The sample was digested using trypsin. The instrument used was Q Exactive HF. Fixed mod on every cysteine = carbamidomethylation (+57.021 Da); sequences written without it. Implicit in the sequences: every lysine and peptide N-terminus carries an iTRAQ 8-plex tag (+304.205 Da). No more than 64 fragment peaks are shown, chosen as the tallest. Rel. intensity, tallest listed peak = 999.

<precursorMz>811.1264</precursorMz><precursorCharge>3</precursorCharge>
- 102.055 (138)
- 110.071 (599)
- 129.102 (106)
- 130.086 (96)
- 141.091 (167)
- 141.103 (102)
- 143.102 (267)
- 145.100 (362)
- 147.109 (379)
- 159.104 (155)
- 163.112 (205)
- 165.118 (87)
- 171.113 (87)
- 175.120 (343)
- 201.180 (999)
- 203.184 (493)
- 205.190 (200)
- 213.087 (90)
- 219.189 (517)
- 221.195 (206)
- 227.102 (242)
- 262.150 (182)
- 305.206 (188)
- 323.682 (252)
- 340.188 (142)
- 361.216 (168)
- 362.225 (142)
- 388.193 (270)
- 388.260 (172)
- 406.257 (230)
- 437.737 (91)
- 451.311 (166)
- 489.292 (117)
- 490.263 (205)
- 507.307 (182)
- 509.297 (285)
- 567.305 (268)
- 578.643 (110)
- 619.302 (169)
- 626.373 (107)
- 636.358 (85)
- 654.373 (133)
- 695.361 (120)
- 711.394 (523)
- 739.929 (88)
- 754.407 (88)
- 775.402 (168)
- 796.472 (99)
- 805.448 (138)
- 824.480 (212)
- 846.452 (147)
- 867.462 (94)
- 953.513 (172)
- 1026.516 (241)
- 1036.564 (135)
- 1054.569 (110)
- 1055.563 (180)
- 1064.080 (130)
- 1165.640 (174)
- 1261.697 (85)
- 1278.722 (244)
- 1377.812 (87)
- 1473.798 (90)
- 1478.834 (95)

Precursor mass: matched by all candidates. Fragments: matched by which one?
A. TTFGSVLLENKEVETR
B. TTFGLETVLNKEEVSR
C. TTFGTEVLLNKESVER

B. b and y ions with a match: 5 for A, 17 for B and 9 for C.

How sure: 99%
Peak annotations: y1 +R at 175.120 | y2 +S at 262.150 | y3 +V at 361.216 | y4 +E at 490.263 | y5 +E at 619.302 | y7 +NK at 1165.640 | y8 +L at 1278.722 | y9 +V at 1377.812 | y10 +T at 1478.834 | y10 2+ at 739.929 | b1 +T at 406.257 | b2 +T at 507.307 | b3 +F at 654.373 | b4 +G at 711.394 | b5 +L at 824.480 | b6 +E at 953.513 | b7 +T at 1054.569 | y8-NH3 at 1261.697 | b2-H2O at 489.292 | b3-H2O at 636.358 | b7-H2O at 1036.564 | a3 at 626.373 | precursor-NH3 3+ at 805.448 | imm(E) at 102.055